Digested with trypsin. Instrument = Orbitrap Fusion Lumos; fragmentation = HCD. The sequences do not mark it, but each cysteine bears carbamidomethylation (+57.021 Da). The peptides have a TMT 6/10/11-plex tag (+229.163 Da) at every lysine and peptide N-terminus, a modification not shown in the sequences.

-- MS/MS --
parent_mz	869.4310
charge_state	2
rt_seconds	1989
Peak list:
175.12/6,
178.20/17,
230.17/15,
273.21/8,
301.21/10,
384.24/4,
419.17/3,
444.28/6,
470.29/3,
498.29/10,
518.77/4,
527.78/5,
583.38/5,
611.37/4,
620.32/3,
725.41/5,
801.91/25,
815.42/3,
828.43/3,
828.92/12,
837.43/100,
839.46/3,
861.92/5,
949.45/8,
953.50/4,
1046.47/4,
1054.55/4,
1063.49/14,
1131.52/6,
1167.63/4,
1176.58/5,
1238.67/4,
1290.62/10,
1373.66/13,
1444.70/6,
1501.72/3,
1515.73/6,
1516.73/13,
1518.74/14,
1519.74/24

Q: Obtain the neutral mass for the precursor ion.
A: The expression (m/z − 1.00728) × 2 evaluates to 1736.847 Da.

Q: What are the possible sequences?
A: AM(ox)NINGGNTLACTR
Estimated probability: 0.99
Other contenders: nothing close

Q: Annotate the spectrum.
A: 175.12: y1, 230.17: whole tag, 273.21: a1, 301.21: b1, 384.24: b2-CH4SO, 419.17: y3-NH3, 498.29: b3-CH4SO, 611.37: b4-CH4SO, 620.32: y5, 725.41: b5-CH4SO, 828.43: b6-H2O, 837.43: precursor-CH4SO^2, 839.46: b7-CH4SO, 949.45: y9, 953.50: b8-CH4SO, 1046.47: y10-NH3, 1054.55: b9-CH4SO, 1063.49: y10, 1167.63: b10-CH4SO, 1176.58: y11, 1238.67: b11-CH4SO, 1290.62: y12, 1373.66: y13-CH4SO, 1444.70: b12-H2O